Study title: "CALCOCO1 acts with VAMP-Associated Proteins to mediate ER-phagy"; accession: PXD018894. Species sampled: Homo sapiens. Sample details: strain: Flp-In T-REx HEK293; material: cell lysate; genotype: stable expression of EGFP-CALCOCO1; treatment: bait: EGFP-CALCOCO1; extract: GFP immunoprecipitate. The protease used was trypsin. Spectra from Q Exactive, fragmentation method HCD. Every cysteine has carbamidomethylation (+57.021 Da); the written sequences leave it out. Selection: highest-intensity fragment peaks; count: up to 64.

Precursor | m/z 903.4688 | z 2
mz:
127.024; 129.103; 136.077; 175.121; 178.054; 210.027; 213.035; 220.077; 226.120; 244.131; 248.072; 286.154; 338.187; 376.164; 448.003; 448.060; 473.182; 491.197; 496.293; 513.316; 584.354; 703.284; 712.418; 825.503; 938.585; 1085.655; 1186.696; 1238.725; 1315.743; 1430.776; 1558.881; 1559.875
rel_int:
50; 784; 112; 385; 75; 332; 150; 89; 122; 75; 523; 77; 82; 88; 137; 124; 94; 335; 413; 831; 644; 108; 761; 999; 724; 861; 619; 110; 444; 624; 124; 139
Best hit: SCKDETFLLQAPLQR
Assignment confidence: 99%
PTMs: only the fixed ones
Elemental formula: C78H128N22O25S
Theoretical neutral mass: 1804.9142 Da
Explained intensity: 81%
Cleavages seen: 11 of 14
Protein match: Transcription initiation factor TFIID subunit 4 (TAF4, O00268)
Organism: Homo sapiens
Peak identities:
175.121	y1
220.077	a2
244.131	int KD
248.072	b2
286.154	y2-NH3
376.164	b3
473.182	b4-H2O
491.197	b4
496.293	y4-NH3
513.316	y4
584.354	y5
703.284	b6-H2O
712.418	y6
825.503	y7
938.585	y8
1085.655	y9
1186.696	y10
1315.743	y11
1430.776	y12
1558.881	y13
1559.875	y13 isotope